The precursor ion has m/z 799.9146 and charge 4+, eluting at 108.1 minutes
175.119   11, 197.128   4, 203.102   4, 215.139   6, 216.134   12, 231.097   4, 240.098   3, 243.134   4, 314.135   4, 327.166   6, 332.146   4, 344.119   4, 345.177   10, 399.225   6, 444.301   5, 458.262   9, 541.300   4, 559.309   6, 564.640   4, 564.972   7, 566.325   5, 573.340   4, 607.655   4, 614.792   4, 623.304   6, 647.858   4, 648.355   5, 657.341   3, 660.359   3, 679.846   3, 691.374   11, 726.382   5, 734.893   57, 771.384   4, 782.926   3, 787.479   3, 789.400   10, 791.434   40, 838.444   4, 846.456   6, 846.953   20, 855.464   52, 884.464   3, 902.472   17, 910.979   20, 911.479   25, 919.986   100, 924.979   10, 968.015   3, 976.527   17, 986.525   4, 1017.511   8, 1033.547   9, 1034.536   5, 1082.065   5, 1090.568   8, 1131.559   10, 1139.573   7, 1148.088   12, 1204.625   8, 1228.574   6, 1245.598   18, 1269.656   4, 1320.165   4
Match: SKELTTEIDNNIEQISSYKSEITELRR 99%
PTMs: none
Theoretical neutral mass: 3195.6259 Da
Error: +1.1 ppm
Bonds covered: 20 of 26
From protein: Keratin, type I cytoskeletal 10 (KRT10, P13645)
Taxon: Homo sapiens
Matched peaks: y1 at 175.12; int LT-H2O at 197.13; int TT at 203.10; int LT at 215.14; b2 at 216.13; int TE at 231.10; int EL at 243.13; int TTE-H2O at 314.14; b3-H2O at 327.17; int TTE at 332.15; int DNN at 344.12; b3 at 345.18; y3 at 444.30; b4 at 458.26; b5-H2O at 541.30; b5 at 559.31; y9^2 at 566.33; b11-NH3^2 at 614.79; b11^2 at 623.30; y10^2 at 647.86; y10^2 iso1 at 648.36; b6 at 660.36; b12^2 at 679.85; y11^2 at 691.37; y12-NH3^2 at 726.38; y12^2 at 734.89; b7-H2O at 771.38; y13-NH3^2 at 782.93; y6 at 787.48; b7 at 789.40; y13^2 at 791.43; y14-H2O^2 at 846.46; y14-NH3^2 at 846.95; y14^2 at 855.46; b8-H2O at 884.46; y15-H2O^2 at 910.98; y15-NH3^2 at 911.48; y15^2 at 919.99; y16-NH3^2 at 968.02; y16^2 at 976.53; y8-NH3 at 986.53; b9 at 1017.51; y17^2 at 1033.55; y18-NH3^2 at 1082.07; y18^2 at 1090.57; b10 at 1131.56; y19-NH3^2 at 1139.57; y19^2 at 1148.09; y20^2 at 1204.63; b11-NH3 at 1228.57; b11 at 1245.60

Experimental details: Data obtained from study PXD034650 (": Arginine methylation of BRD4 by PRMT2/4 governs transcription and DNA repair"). This one is from Homo sapiens. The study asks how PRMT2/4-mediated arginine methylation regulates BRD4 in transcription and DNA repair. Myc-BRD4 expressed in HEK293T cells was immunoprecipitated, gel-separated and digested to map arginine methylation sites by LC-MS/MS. Recorded for this sample: strain: HEK293T; material: Myc-BRD4 immunoprecipitate gel band; genotype: overexpression of Myc-BRD4. The protease here was trypsin. Run on Orbitrap Fusion Lumos, fragmented with HCD.